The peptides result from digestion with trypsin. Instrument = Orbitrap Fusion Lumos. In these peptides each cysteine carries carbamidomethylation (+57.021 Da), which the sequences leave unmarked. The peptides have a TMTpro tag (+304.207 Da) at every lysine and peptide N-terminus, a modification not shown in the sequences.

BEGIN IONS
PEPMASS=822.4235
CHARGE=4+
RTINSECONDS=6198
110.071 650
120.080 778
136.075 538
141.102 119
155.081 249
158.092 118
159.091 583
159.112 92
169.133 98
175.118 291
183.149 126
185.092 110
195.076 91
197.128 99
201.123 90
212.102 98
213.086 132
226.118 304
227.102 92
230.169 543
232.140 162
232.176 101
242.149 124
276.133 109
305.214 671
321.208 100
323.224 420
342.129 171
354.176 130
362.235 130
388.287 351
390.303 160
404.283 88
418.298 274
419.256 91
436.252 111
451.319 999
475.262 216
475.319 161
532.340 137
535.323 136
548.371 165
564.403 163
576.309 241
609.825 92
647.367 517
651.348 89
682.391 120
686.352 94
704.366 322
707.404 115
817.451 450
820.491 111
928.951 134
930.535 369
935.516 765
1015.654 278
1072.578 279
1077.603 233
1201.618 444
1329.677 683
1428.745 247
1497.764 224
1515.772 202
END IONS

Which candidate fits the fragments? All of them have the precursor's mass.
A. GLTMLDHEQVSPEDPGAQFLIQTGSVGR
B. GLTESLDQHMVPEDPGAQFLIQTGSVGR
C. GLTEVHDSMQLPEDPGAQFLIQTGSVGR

A

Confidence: 99%
What each peak is:
110.071 H immonium
120.080 F immonium
155.081 int. PG
158.092 y1-NH3
175.118 y1
185.092 int. SP
213.086 int. DP
226.118 int. PGA
227.102 int. PE
232.140 y2
242.149 int. IQ
276.133 int. QF
305.214 cleaved tag
342.129 int. PED
354.176 int. PGAQ
362.235 b1
475.262 y5
475.319 b2
548.371 a3
576.309 y6
686.352 y7-H2O
704.366 y7
707.404 b4
817.451 y8
820.491 b5
928.951 b14++
930.535 y9
935.516 b6
1072.578 b7
1077.603 y10
1201.618 b8
1329.677 b9
1428.745 b10
1497.764 b11-H2O
1515.772 b11